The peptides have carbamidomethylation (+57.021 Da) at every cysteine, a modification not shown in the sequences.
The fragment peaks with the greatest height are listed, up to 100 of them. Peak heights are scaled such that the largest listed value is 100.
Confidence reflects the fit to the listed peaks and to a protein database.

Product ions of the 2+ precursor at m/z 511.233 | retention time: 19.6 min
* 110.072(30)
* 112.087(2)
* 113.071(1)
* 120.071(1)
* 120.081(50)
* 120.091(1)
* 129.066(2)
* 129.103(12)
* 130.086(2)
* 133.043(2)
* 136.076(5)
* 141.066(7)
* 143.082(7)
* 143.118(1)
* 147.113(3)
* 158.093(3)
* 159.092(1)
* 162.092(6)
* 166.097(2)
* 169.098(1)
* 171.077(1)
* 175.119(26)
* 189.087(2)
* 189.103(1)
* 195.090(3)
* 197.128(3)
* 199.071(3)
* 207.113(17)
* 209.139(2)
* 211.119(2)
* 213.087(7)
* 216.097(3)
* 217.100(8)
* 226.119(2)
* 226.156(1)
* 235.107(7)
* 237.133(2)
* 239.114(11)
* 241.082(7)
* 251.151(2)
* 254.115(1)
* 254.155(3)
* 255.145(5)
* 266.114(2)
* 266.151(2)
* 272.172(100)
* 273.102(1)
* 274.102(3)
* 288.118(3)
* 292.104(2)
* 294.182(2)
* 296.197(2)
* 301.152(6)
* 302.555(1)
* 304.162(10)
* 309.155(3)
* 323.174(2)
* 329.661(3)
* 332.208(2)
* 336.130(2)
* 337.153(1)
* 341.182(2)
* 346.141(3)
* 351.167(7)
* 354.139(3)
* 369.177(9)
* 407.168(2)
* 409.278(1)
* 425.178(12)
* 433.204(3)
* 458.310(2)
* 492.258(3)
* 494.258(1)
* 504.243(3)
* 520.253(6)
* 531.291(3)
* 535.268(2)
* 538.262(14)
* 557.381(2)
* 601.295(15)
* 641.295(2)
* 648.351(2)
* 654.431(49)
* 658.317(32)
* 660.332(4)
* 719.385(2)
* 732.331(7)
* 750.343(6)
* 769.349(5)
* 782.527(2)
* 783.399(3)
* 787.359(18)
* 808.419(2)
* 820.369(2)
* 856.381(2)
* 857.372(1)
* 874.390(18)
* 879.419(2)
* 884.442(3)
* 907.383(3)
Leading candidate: FSEGPAEER (prob. 0.99)
Molecular formula: C43H64N12O17 | Calculated monoisotopic mass: 1020.4512 Da | Intensity explained: 36% | Bonds covered: 8 of 8 | Protein match: Apolipophorin (GEV33_014302, A0A8J6LD42) | Location: 3132-3140 | Order not shown by the fragments: none
Assignments: 120.081: imm(F), 658.317: y(6)+, 175.119: y(1)+, 787.359: y(7)+, 874.390: y(8)+, 207.113: a(2)+, 601.295: y(5)+, 304.162: y(2)+, 217.100: b(2)-H2O+, 235.107: b(2)+, 301.152: y(5)++, 769.349: y(7)-H2O+, 433.204: y(3)+, 158.093: y(1)-NH3+, 504.243: y(4)+, 329.661: y(6)++, 346.141: b(3)-H2O+, 274.102: int SEG, 226.119: int GPA, 856.381: y(8)-H2O+, 112.087: imm(R-NH3), 641.295: y(6)-NH3+, 857.372: y(8)-NH3+

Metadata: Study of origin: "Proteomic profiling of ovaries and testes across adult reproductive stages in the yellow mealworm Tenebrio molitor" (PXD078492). This one is from Tenebrio molitor. The sample: material: ovary; time: 1 days post-eclosion. Proteolytic enzyme: trypsin. The instrument was Q Exactive HF, and the fragmentation method was HCD.